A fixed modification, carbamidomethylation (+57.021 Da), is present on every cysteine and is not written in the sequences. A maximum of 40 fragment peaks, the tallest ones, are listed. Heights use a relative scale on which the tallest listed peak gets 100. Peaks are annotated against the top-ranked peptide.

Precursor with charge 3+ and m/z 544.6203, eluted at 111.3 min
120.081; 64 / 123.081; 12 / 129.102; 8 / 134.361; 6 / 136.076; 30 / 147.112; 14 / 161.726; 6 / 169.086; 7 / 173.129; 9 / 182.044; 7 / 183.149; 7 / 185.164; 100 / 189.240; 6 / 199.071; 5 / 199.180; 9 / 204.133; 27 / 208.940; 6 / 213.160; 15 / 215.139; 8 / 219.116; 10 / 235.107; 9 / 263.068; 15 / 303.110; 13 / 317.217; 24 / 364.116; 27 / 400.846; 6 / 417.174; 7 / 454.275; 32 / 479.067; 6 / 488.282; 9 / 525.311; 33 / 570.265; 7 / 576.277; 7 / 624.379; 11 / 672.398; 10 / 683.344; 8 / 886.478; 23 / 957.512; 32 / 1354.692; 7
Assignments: [(120.081, "imm. F"), (129.102, "y1-H2O"), (147.112, "y1"), (185.164, "a2"), (204.133, "y2"), (213.160, "b2"), (215.139, "int. LT"), (263.068, "int. DM(+15.99)"), (317.217, "y3"), (364.116, "int. TDM(+15.99)"), (454.275, "y4"), (525.311, "y5"), (624.379, "y6"), (886.478, "y8"), (957.512, "y9")]
Match: VLTDM(+15.99)VADFVAHIGK
Estimated confidence: high
Also possible: none in contention
Error: +0.1 ppm
Intensity explained: 68%
Neutral mass: 1630.839 Da
Order taken from the database: V1-L2, T3-V6, D8-F9

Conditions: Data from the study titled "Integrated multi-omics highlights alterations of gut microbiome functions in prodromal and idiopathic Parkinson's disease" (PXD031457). Experimental condition: organism: human gut metagenome; material: feces. enzyme=trypsin. Instrument = Q Exactive HF.